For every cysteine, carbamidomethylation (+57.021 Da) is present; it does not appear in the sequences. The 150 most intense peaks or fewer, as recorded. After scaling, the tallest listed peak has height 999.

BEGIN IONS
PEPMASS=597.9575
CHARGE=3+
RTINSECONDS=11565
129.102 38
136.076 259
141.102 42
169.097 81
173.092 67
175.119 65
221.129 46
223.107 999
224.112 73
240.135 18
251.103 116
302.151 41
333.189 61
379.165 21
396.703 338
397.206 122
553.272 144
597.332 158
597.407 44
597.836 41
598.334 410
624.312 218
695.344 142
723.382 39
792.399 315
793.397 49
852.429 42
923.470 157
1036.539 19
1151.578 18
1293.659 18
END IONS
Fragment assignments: y2 at 333.19 | y5 at 723.38 | y6 at 852.43 | y7 at 923.47 | y8 at 1036.54 | y9 at 1151.58 | y11 at 1293.66 | b2 at 251.10 | y1-H2O at 129.10 | a2 at 223.11 | internal TA at 173.09 | Imm-Y at 136.08 | a2 M+1 at 224.11
Rank 1: SYFTAADIAEFDKWK, 99%
Formula: C85H118N18O25; Theoretical neutral mass: 1790.8516 Da; Share of listed intensity explained: 45%; Cleavages seen: 8 of 14; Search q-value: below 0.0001; Source protein: Tail-specific protease prc (prc, Q88M55); Protein positions: 93-107; Species: Pseudomonas putida; Observed mass: 1790.851 Da; Stretches of unproven order: S1-Y2, F3-T4, F11-K13, W14-K15

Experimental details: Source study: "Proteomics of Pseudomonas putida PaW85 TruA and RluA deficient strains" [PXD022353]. The sample was sourced from Pseudomonas putida KT2440. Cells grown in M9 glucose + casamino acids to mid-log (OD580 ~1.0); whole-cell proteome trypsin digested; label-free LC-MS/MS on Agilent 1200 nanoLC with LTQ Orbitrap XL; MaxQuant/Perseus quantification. Recorded for this sample: strain: PaW85 (KT2440 isogenic); material: whole cells; genotype: wild type; medium: M9 glucose + casamino acids; time: mid-log phase. Peptides were generated by digestion with trypsin. Spectrometer: LTQ Orbitrap XL.